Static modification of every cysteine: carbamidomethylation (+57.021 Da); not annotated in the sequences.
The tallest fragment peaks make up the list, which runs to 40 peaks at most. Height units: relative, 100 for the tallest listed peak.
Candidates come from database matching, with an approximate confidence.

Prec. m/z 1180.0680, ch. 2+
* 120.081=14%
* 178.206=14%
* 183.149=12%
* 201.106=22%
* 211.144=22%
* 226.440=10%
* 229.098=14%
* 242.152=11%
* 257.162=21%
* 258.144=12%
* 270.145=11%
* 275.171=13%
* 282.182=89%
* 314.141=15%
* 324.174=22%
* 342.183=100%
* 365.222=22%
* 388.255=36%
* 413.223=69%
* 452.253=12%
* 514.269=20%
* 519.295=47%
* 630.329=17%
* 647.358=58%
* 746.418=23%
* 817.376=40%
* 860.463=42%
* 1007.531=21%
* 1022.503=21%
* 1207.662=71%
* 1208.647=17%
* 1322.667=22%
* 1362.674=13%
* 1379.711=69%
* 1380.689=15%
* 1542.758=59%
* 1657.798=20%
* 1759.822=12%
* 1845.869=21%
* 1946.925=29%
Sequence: MPLATSTDYGN[Deamidated]SLFNVQMLQK 0.90
Calculated mass: 2358.1236 Da
Precursor error: -0.9 ppm
Matched intensity: 87%
Cleavages seen: 16 of 20
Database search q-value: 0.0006
Protein match: Spectrin beta chain (LOC113495669, A0A7E5VQ84)
Protein's organism: Trichoplusia ni
Order not shown by the fragments: M1-P2, S6-T7, S12-L13, Q20-K21
What each peak is:
- F immonium, 120.081
- int. PL-CO, 183.149
- a2, 201.106
- int. PL, 211.144
- b2, 229.098
- int. LQ, 242.152
- y2-H2O, 257.162
- y2-NH3, 258.144
- y2, 275.171
- int. PLA, 282.182
- b3-H2O, 324.174
- b3, 342.183
- y3, 388.255
- b4, 413.223
- b5, 514.269
- y4, 519.295
- y5-NH3, 630.329
- y5, 647.358
- y6, 746.418
- b8, 817.376
- y7, 860.463
- y8, 1007.531
- y10, 1207.662
- y11, 1322.667
- y12-NH3, 1362.674
- y12, 1379.711
- y13, 1542.758
- y14, 1657.798
- y16, 1845.869
- y17, 1946.925

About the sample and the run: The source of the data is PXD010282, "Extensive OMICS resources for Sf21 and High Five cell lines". The study's record names Spodoptera frugiperda and Trichoplusia ni. Sample details: strain: High Five; material: cells; extract: tryptic peptides, high pH reversed-phase prefractionated; method: MaxQuant Andromeda peak list, HCD FTMS. Peptides were produced with trypsin as the protease. Charge deconvolution was applied to those fragments whose charge was readable.